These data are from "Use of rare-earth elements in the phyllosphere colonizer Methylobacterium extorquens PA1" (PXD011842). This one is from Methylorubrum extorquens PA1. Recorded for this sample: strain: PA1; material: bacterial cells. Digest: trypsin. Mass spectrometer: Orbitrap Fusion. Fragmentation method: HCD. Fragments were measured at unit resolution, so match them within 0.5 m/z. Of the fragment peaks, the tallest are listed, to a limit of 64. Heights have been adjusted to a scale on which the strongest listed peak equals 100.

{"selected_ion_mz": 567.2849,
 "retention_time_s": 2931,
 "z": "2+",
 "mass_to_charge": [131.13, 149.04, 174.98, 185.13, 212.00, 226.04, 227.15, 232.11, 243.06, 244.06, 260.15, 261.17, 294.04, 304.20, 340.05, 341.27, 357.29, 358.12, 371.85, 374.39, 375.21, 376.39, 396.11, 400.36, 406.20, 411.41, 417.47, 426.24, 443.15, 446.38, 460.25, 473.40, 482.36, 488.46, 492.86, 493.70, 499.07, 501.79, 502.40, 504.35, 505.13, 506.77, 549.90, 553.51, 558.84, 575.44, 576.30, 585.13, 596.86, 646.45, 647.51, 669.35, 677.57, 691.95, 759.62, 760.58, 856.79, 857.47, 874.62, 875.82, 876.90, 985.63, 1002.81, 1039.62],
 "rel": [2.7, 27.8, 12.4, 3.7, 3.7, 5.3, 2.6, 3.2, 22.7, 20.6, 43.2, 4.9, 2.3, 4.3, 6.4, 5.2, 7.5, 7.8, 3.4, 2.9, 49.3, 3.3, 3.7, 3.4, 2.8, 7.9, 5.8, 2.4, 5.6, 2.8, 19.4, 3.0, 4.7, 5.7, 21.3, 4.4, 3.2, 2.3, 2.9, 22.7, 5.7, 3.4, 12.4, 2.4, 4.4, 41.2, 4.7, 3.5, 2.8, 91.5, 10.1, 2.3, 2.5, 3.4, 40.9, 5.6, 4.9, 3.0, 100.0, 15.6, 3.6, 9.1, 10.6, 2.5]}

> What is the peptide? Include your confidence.
1. MQDIAASLER - firm

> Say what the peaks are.
874.62 = y8; 646.45 = y6; 375.21 = b3; 260.15 = b2; 575.44 = y5; 759.62 = y7; 243.06 = b2-NH3; 504.35 = y4; 492.86 = y9-H2O^2; 460.25 = a4; 875.82 = y8 iso1; 174.98 = y1; 1002.81 = y9; 647.51 = y6 iso1; 985.63 = y9-NH3; 358.12 = b3-NH3; 357.29 = b3-H2O; 417.47 = y3; 488.46 = b4; 760.58 = y7 iso1; 576.30 = y5 iso1; 304.20 = y2; 400.36 = y3-NH3; 376.39 = b3 iso1; 232.11 = a2; 857.47 = y8-NH3

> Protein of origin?
Helix-turn-helix transcriptional regulator (BK022_13645, A0A1S1P4R0), residues 1 to 10.

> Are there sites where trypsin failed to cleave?
Zero.